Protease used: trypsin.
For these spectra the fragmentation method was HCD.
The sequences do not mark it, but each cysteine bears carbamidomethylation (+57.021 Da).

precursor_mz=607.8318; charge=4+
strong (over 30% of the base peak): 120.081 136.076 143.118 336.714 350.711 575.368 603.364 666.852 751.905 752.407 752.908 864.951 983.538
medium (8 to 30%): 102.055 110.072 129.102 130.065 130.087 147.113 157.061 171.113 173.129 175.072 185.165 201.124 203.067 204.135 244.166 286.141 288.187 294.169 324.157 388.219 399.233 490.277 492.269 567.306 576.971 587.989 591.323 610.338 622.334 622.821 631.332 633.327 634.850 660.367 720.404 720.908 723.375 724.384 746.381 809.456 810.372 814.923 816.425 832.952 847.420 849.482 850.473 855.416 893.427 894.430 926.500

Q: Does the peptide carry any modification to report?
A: Yes. What should be reported: oxidation on M16.

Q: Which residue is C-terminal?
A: It is lysine (K).

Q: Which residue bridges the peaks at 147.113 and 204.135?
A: It works out to 57.022, which fits glycine (G) (residue mass 57.021).

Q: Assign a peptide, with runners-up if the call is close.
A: VFRSIPPEGLAQSELM(ox)RLPSGK (prob. 99%)

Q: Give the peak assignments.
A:
* 102.055 = Imm-E
* 120.081 = Imm-F
* 129.102 = y1-H2O
* 130.087 = y1-NH3
* 143.118 = int(GL-CO)
* 147.113 = y1
* 171.113 = int(GL)
* 173.129 = int(SI-CO)
* 201.124 = int(SI)
* 204.135 = y2
* 324.157 = int(PPE)
* 350.711 = b6^2
* 388.219 = y4
* 399.233 = b7^2
* 490.277 = b4
* 492.269 = b9^2
* 567.306 = y10^2
* 575.368 = a5
* 576.971 = y16^3
* 603.364 = b5
* 622.821 = y11-NH3^2
* 631.332 = y11^2
* 634.850 = y12-CH4SO^2
* 666.852 = y12^2
* 751.905 = y14^2
* 752.407 = y14^2 13C
* 816.425 = y15^2
* 832.952 = y16-CH4SO^2
* 864.951 = y16^2
* 926.500 = b8
* 983.538 = b9